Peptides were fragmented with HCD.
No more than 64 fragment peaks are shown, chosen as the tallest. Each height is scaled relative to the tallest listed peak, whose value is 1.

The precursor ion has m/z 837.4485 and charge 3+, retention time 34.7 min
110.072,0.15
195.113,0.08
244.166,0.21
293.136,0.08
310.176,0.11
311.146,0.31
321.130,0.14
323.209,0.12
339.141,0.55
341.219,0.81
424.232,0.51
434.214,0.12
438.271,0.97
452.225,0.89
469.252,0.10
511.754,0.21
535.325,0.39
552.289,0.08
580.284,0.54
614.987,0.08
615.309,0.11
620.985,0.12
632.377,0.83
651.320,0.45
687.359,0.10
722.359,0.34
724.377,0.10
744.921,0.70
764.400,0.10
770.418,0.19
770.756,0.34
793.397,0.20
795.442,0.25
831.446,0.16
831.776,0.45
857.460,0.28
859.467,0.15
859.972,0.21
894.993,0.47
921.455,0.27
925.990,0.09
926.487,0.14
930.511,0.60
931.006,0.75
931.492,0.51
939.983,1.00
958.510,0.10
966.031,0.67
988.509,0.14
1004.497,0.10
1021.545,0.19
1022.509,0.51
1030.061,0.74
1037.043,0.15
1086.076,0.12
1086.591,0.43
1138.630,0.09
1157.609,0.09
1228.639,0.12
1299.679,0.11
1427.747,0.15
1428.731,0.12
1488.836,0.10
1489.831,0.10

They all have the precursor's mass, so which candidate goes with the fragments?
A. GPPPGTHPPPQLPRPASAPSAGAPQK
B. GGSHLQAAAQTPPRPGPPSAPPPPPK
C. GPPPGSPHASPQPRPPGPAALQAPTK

The peptide is GGSHLQAAAQTPPRPGPPSAPPPPPK (B). Matched fragment ions of the b and y series: 0 for A, 26 for B and 0 for C.

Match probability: 99%
Peaks accounted for: 244.17 (y2), 341.22 (y3), 438.27 (y4), 535.33 (y5), 632.38 (y6), 1138.63 (y12), 1488.84 (y15), 744.92 (y15++), 795.44 (y16++), 859.47 (y17++), 894.99 (y18++), 930.51 (y19++), 966.03 (y20++), 1030.06 (y21++), 770.42 (y23+++), 339.14 (b4), 452.23 (b5), 580.28 (b6), 651.32 (b7), 722.36 (b8), 793.40 (b9), 921.46 (b10), 1022.51 (b11), 511.75 (b11++), 939.98 (b20++), 988.51 (b21++), 1037.04 (b22++), 323.21 (y3-H2O), 1021.55 (y21-NH3++), 321.13 (b4-H2O), 434.21 (b5-H2O), 1004.50 (b11-H2O), 311.15 (a4), 424.23 (a5), 552.29 (a6), 831.45 (parent-H2O+++), 831.78 (parent-NH3+++), 195.11 (int PP), 110.07 (immonium H), 770.76 (y23+++ 13C), 859.97 (y17++ 13C), 931.01 (y19++ 13C), 1489.83 (y15 13C)